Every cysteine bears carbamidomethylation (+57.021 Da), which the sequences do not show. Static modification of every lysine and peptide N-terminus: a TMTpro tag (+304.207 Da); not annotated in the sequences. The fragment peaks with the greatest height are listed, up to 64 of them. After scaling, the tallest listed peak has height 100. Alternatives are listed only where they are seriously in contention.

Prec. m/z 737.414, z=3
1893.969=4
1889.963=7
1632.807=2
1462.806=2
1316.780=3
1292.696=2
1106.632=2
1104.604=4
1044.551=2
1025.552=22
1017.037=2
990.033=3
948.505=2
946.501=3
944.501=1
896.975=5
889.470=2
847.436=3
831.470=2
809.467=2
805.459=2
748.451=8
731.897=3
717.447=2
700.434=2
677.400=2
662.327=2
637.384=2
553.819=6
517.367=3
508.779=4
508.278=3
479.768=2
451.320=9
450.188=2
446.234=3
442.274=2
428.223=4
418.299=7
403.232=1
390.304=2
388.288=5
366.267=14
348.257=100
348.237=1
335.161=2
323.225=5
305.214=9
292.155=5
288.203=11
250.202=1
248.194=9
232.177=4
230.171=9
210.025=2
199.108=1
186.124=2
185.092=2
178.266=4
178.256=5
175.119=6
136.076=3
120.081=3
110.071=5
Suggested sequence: LVCAGLADMARPAEK
Posterior probability: 99%
Next best: n/a
Modified residues: only the fixed ones; Molecular formula: C83[13C]14H166N22[15N]4O27S2; Monoisotopic mass: 2209.2208 Da; Bond coverage: 8 of 14; From protein: Mitochondrial pyruvate carrier 2 (Mpc2, Q9D023); Position in protein: 52-66; Protein's organism: Mus musculus; Neutral mass: 2209.220 Da; Peptide ends: one end was not made by the enzyme
Identified fragments:
305.214  intact tag
390.304  a1
418.299  b1
451.320  y1
517.367  b2
553.819  y7²⁺
677.400  b3
731.897  b11²⁺
748.451  y4
805.459  b5
847.436  y13²⁺
896.975  y14²⁺
1104.604  b8
1106.632  y7
1292.696  y9

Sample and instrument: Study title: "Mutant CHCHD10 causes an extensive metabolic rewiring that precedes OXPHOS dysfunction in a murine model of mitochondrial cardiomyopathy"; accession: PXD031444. organism=Mus musculus. Experimental condition: material: heart. Protein digestion was performed with trypsin. Precursors were fragmented using HCD; instrument: Orbitrap Fusion Lumos.